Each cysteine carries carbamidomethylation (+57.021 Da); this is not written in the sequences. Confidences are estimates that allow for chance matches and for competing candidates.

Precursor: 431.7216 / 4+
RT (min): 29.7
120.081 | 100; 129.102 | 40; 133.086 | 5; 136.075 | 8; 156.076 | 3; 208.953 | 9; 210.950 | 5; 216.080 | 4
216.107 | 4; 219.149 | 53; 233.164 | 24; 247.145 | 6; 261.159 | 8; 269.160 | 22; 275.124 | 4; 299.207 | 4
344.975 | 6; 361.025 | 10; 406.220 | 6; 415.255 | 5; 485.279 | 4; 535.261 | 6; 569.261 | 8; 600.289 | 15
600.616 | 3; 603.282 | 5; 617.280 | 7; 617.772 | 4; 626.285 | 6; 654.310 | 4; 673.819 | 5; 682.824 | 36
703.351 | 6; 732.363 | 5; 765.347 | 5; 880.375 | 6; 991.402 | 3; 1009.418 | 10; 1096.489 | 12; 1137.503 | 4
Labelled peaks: 269.16 (y2); 406.22 (y3); 136.08 (y3+++); 535.26 (y4); 765.35 (y6); 880.38 (y7); 1009.42 (y8); 1137.50 (y9); 569.26 (y9++); 654.31 (y11++); 682.82 (y12++); 732.36 (y13++); 261.16 (b2); 991.40 (y8-H2O); 617.28 (y10-NH3++); 673.82 (y12-H2O++); 233.16 (a2); 219.15 (internal FV-CO); 247.15 (internal FV); 275.12 (internal HH); 299.21 (internal GIK); 120.08 (imm(F))
Interpretation: IFVGGIKEDTEEHHL
P(correct): 0.50
Other possibilities: LFVGGIKEDTEEHHL (0.50)
Mass alone cannot separate the I and L versions.

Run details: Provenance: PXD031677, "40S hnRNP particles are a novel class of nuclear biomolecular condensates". Taxonomy: Homo sapiens. Peptides were produced with trypsin as the protease.